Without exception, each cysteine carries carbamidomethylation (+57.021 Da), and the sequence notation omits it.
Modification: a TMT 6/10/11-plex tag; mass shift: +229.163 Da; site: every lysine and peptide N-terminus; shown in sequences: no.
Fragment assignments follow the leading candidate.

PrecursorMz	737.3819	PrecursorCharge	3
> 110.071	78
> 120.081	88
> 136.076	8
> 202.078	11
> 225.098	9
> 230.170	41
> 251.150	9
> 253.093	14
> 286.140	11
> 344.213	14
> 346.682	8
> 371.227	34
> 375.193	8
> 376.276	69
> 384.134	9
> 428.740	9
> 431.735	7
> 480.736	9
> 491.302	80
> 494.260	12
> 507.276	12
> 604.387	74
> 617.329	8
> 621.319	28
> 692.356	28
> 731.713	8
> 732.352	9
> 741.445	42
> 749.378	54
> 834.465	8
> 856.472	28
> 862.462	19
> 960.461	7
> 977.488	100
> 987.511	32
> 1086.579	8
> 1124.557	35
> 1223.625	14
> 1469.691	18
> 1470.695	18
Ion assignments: 110.071: H immonium, 120.081: F immonium, 136.076: Y immonium, 225.098: int(DH-CO), 230.170: cleaved tag, 251.150: int(HL), 253.093: int(DH), 286.140: int(GID), 344.213: b1, 371.227: y4^2+, 376.276: y1, 384.134: int(MDH), 428.740: y5^2+, 491.302: y2, 494.260: y6^2+, 507.276: b2, 604.387: y3, 617.329: y8^2+, 621.319: b3, 692.356: b4, 731.713: precursor-NH3^3+, 732.352: b5-NH3, 741.445: y4, 749.378: b5, 834.465: a6, 856.472: y5, 862.462: b6, 960.461: b7-NH3, 977.488: b7, 987.511: y6, 1086.579: y7, 1124.557: b8, 1223.625: b9, 1469.691: b11, 1470.695: b11 isotope
Top hit: NYNAGIDFVMDHLDK (secure)
Precursor mass error: -0.2 ppm
Matched intensity: 96%
Bond coverage: 14 of 14
Neutral mass: 2209.124 Da
Residues the ladder does not order: none

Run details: organism=Chryseobacterium sp. P567. Sample details: strain: WX1; material: cells; time: 24 h; medium: doxycycline degradation medium. The protease used was trypsin. The instrument in this experiment was Orbitrap Exploris 480; ions were fragmented by HCD.